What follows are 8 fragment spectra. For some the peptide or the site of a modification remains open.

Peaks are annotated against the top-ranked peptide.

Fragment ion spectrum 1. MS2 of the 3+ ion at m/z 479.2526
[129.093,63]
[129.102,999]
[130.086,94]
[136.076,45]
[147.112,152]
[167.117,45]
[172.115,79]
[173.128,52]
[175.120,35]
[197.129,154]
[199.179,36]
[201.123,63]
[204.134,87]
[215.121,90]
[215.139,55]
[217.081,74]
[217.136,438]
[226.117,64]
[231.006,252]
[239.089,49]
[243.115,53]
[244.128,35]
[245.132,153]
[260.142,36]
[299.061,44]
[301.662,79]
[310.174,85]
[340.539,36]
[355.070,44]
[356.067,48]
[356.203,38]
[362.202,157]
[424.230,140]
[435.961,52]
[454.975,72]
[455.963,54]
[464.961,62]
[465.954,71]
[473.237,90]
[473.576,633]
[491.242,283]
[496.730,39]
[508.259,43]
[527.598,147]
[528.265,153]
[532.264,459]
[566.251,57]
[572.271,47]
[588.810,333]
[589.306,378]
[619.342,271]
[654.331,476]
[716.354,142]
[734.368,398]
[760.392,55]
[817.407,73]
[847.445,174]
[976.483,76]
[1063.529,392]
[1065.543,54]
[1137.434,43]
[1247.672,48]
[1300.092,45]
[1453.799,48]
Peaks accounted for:
147.11,y1 +K
204.13,y2 +G
362.20,y4 +GT
491.24,y5 +E
619.34,y6 +K
310.17,y6(2+)
734.37,y7 +D
847.45,y8 +I
424.23,y8(2+)
976.48,y9 +E
1063.53,y10 +S
532.26,y10(2+)
588.81,y11(2+) +I
654.33,y12(2+) +M
260.14,b2 +KM
589.31,b5 +ISE
817.41,b7 +ID
129.10,y1-18
130.09,y1-17
473.24,y5-18
301.66,y6-17(2+)
716.35,y7-18
243.12,b2-17
356.20,b3-17
572.27,b5-17
473.58,precursor-17(3+)
173.13,internal-IS-28
201.12,internal-IS
217.08,internal-SE
217.14,internal-MI-28
244.13,internal-DK
245.13,internal-MI
Proposed peptide: KMISEIDKEGTGK 0.99
Modifications: none; Chemical formula: C60H106N16O22S; Monoisotopic mass: 1434.7388 Da; Precursor mass error: -2.0 ppm

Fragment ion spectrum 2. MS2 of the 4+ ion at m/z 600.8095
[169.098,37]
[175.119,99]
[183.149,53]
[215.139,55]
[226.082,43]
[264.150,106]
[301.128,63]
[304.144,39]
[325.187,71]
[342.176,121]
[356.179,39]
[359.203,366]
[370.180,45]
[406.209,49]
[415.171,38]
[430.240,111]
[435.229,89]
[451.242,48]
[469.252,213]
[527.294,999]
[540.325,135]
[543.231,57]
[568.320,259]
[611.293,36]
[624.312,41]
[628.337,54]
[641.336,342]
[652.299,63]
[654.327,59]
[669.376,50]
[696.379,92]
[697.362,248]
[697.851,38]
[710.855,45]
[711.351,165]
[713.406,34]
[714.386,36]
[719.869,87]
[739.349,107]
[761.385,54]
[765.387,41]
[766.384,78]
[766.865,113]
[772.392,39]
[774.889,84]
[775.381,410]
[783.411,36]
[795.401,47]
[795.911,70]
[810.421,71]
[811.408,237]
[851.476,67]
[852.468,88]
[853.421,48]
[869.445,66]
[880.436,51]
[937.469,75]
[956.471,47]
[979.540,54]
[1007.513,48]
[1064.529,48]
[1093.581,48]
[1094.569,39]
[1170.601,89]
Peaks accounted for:
175.12,y1 +R
359.20,y3 +PS
430.24,y4 +A
527.29,y5 +P
264.15,y5(2+)
641.34,y6 +N
851.48,y8 +PL
979.54,y9 +Q
1093.58,y10 +N
697.36,y12(2+) +YH
795.40,y14(2+) +PV
469.25,b5
568.32,b6 +V
696.38,b7 +Q
811.41,b8 +N(deam)
406.21,b8(2+)
1007.51,b10 +PV
1170.60,b11 +Y
654.33,b12(2+) +H
711.35,b13(2+) +N
775.38,b14(2+) +Q
880.44,b16(2+) +PL
937.47,b17(2+) +N
342.18,y3-17
624.31,y6-17
451.24,b5-18
766.38,b14-18(2+)
766.87,b14-17(2+)
540.33,a6
783.41,a8
169.10,internal-PA
301.13,internal-YH
325.19,internal-PLN
415.17,internal-YHN
543.23,internal-YHNQ
611.29,internal-PVYHN
739.35,internal-PVYHNQ
Proposed peptide: RPAGSVQN(deam)PVYHNQPLNPAPSR 0.80; alternatively RPAGSVQ(deam)NPVYHNQPLNPAPSR 0.20
The doubt is over which residue is modified.

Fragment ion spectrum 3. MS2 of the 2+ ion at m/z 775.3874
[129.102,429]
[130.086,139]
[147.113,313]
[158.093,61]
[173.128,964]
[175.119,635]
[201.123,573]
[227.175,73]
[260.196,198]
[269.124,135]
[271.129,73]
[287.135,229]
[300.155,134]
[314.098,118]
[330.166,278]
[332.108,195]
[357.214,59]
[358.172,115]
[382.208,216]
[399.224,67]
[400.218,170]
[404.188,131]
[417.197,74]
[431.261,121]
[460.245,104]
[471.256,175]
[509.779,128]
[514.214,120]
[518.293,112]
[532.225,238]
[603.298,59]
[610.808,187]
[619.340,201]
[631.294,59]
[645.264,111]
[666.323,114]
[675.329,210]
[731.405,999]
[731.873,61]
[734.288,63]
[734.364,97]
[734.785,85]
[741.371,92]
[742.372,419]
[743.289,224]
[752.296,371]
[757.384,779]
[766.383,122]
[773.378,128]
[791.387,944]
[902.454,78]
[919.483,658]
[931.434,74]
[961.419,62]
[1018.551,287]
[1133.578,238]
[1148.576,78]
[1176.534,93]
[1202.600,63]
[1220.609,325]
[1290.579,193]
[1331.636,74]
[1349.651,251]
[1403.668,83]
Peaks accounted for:
147.11,y1 +K
260.20,y2 +L
431.26,y4 +GN
518.29,y5 +S
619.34,y6 +T
734.36,y7 +D
791.39,y8 +G
919.48,y9 +K
460.25,y9(2+)
1018.55,y10 +V
509.78,y10(2+)
1133.58,y11 +D
1220.61,y12 +S
610.81,y12(2+)
1349.65,y13 +E
675.33,y13(2+)
731.87,y14(2+) +L
201.12,b2 +SL
330.17,b3 +E
417.20,b4 +S
532.23,b5 +D
631.29,b6 +V
931.43,b9 +KGD
1176.53,b12 +TSG
1290.58,b13 +N
1403.67,b14 +L
129.10,y1-18
130.09,y1-17
357.21,y3-17
773.38,y8-18
902.45,y9-17
1202.60,y12-18
1331.64,y13-18
666.32,y13-18(2+)
514.21,b5-18
741.37,b7-18
173.13,a2
603.30,a6
766.38,precursor-18(2+)
314.10,internal-ESD-18
332.11,internal-ESD
400.22,internal-DVKG
Proposed peptide: SLESDVKGDTSGNLK 0.99
Modifications: none; Chemical formula: C63H108N18O27; Monoisotopic mass: 1548.7631 Da; Precursor mass error: -1.9 ppm

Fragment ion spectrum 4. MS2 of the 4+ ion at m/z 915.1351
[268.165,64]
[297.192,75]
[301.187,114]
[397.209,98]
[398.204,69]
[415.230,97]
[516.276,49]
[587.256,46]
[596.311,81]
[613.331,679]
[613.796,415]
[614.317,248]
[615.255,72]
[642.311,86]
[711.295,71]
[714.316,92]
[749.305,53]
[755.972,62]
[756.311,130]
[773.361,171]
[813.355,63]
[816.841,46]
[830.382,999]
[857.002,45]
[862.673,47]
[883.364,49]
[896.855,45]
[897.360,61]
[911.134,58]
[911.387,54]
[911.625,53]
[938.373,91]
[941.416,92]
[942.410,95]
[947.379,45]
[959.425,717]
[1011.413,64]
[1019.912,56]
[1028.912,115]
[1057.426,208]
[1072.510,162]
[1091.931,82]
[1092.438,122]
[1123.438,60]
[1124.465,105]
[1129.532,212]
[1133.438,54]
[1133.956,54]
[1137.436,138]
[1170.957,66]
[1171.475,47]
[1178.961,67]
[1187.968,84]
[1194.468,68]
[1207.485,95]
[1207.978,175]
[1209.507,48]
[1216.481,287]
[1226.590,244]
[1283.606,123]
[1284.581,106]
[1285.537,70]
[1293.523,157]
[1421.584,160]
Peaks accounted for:
301.19,y3 +GPK
415.23,y4 +N
516.28,y5 +T
613.33,y6 +P
773.36,y7 +C(cam)
830.38,y8 +G
959.43,y9 +E
1072.51,y10 +L
1129.53,y11 +G
1226.59,y12 +P
613.80,y12(2+)
1283.61,y13 +G
642.31,y13(2+)
615.26,b6
714.32,b7 +V
1011.41,b9 +C(cam)H
1421.58,b12 +LC(cam)H
711.30,b12(2+)
816.84,b14(2+) +PN
896.86,b15(2+) +C(cam)
947.38,b16(2+) +T
1028.91,b17(2+) +Y
1057.43,b18(2+) +G
1137.44,b19(2+) +C(cam)
1187.97,b20(2+) +T
1216.48,b21(2+) +G
1293.52,b23(2+) +PG
862.67,b23(3+)
398.20,y4-17
596.31,y6-17
813.36,y8-17
941.42,y9-18
942.41,y9-17
938.37,b16-18(2+)
1019.91,b17-18(2+)
1178.96,b20-18(2+)
1207.49,b21-18(2+)
1207.98,b21-17(2+)
587.26,a6
268.17,internal-PGL
397.21,internal-PGLE
897.36,b15(2+) isotope
Proposed peptide: YADAGHVC(cam)HLC(cam)HPNC(cam)TYGC(cam)TGPGLEGC(cam)PTNGPK 0.99
Modifications: carbamidomethylation on C8, carbamidomethylation on C11, carbamidomethylation on C15, carbamidomethylation on C19 and carbamidomethylation on C27; Chemical formula: C151H225N47O50S5; Monoisotopic mass: 3656.5112 Da; Precursor mass error: +0.0 ppm

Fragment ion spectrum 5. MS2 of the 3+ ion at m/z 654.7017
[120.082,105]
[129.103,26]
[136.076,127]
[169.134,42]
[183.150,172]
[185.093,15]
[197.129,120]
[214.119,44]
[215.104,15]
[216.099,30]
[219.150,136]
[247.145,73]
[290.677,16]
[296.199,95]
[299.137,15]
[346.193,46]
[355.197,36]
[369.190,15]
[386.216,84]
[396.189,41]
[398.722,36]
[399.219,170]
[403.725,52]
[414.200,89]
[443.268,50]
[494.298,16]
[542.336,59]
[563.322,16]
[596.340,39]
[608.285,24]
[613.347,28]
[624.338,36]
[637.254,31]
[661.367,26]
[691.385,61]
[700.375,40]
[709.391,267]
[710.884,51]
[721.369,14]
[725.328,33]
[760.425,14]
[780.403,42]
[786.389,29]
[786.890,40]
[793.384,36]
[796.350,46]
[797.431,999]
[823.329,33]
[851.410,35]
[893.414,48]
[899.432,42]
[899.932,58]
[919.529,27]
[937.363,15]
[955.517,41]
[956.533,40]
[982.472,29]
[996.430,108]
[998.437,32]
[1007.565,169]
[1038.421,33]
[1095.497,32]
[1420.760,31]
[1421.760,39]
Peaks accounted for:
386.22,y3 +PNR
613.35,y5 +NI
700.38,y6 +S
797.43,y7 +P
399.22,y7(2+)
1007.57,y9 +PI
1420.76,y13
710.88,y13(2+)
760.43,y14(2+) +V
247.15,b2 +FV
443.27,b4 +PV
542.34,b5 +V
369.19,y3-17
780.40,y7-17
219.15,a2
169.13,internal-VP-28
185.09,internal-PS
197.13,internal-VP
216.10,internal-SQ
296.20,internal-VPV
299.14,internal-PSN
414.20,internal-PTSQ
494.30,internal-PVVPT
624.34,internal-PTSQPI
120.08,imm(F)
1421.76,y13 isotope
Proposed peptide: FVPVVPTSQPIPSNIPNR 0.90
Modifications: none; Chemical formula: C90H144N24O25; Monoisotopic mass: 1961.0734 Da; Precursor mass error: +5.0 ppm

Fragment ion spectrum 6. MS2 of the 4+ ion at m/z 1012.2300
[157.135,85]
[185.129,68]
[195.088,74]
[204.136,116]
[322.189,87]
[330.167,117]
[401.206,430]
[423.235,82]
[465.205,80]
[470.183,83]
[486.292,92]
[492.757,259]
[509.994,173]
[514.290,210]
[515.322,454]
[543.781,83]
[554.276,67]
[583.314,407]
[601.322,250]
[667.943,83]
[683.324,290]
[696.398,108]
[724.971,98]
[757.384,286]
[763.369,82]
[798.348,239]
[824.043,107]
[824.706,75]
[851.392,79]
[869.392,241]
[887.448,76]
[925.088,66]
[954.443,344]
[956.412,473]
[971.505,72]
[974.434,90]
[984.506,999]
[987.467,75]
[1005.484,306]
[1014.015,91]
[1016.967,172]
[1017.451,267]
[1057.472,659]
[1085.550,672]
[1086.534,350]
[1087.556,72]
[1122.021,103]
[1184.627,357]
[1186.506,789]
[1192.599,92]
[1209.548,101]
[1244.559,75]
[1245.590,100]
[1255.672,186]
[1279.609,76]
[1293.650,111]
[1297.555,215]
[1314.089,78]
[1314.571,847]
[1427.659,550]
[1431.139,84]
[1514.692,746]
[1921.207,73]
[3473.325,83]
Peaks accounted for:
204.14,y2 +GK
515.32,y5 +PTL
322.19,y6(2+) +Q
887.45,y8 +DE
984.51,y9 +P
492.76,y9(2+)
1085.55,y10 +T
1184.63,y11 +V
1255.67,y12 +A
851.39,b15(2+)
1016.97,b18(2+) +EDS
1122.02,b20(2+) +PL
1244.56,b23(2+) +SSA
763.37,b13-18(2+)
401.21,internal-Q(deam)AVT
Proposed peptide: KHEEVSQFKEEGDASEDSPLSSASSQ(deam)AVTPDEQPTLGK 0.40; alternatively KHEEVSQ(deam)FKEEGDASEDSPLSSASSQAVTPDEQPTLGK 0.25; alternatively KHEEVSQFKEEGDASEDSPLSSASSQAVTPDEQPTLGK at M+1 0.25

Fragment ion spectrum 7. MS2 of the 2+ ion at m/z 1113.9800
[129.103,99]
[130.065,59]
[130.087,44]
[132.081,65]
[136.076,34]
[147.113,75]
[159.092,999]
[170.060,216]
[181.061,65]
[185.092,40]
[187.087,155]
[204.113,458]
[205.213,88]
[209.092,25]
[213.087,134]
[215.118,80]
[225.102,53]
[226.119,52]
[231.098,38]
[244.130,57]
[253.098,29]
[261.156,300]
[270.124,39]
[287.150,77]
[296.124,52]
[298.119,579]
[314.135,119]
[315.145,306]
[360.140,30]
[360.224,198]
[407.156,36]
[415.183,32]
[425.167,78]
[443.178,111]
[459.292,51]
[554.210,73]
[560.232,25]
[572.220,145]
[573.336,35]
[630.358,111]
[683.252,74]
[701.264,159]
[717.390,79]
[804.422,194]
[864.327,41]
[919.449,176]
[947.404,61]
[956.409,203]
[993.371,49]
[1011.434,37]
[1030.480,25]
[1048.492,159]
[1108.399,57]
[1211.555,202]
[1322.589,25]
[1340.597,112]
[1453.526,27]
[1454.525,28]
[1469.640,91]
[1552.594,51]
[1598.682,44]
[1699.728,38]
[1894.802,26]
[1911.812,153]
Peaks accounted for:
147.11,y1 +K
261.16,y2 +N
360.22,y3 +V
459.29,y4 +V
573.34,y5 +N
630.36,y6 +G
717.39,y7 +S
804.42,y8 +S
919.45,y9 +D
1048.49,y10 +E
1211.56,y11 +Y
1340.60,y12 +E
1469.64,y13 +E
1598.68,y14 +E
1699.73,y15 +T
1911.81,y17 +PD
956.41,y17(2+)
315.15,b2 +WQ
129.10,y1-18
130.09,y1-17
244.13,y2-17
1030.48,y10-18
1322.59,y12-18
947.40,y17-18(2+)
1011.43,y18-18(2+)
298.12,b2-17
287.15,a2
185.09,internal-PD-28
213.09,internal-PD
226.12,internal-QP
231.10,internal-TE
296.12,internal-PDT-18
314.14,internal-PDT
360.14,internal-TEE
443.18,internal-PDTE
572.22,internal-PDTEE
701.26,internal-PDTEEE
136.08,imm(Y)
159.09,imm(W)
Proposed peptide: WQPDTEEEYEDSSGNVVNK at M+1 0.90
Modifications: none; Chemical formula: C94H136N24O39; Monoisotopic mass: 2224.9397 Da

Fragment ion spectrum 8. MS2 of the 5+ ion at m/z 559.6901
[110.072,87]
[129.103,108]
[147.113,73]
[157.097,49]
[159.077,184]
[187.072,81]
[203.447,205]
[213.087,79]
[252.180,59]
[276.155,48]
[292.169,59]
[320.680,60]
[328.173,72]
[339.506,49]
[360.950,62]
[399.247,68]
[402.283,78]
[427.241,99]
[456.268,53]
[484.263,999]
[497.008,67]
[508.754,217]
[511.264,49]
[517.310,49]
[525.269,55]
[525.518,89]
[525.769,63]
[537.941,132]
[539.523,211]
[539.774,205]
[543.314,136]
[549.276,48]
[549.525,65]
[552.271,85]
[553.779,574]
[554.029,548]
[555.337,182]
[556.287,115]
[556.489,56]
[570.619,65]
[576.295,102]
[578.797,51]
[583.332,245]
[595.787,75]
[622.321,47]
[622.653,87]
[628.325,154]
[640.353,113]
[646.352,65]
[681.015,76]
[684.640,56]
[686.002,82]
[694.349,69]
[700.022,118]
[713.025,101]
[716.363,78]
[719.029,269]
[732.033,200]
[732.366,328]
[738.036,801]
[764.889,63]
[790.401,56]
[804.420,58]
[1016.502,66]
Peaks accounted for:
576.30,y17(3+)
628.33,y19(3+) +GV
681.02,y21(3+) +GT
700.02,y22(3+) +G
719.03,y23(3+) +G
738.04,y24(3+) +G
328.17,b4
427.24,b5 +V
484.26,b6 +G
583.33,b7 +V
292.17,b7(2+)
640.35,b8 +G
320.68,b8(2+)
399.25,a5
456.27,a6
555.34,a7
556.29,precursor-17(5+)
556.49,precursor-17(5+) isotope
Proposed peptide: RGGGVGVGGGGTGVGGGDRDRDSGVVGARPR 0.90
Modifications: none; Chemical formula: C110H188N46O40; Monoisotopic mass: 2793.4091 Da; Precursor mass error: +1.8 ppm

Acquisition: The sample originates from Homo sapiens. Protein cleavage by trypsin. Method used for fragmentation: HCD.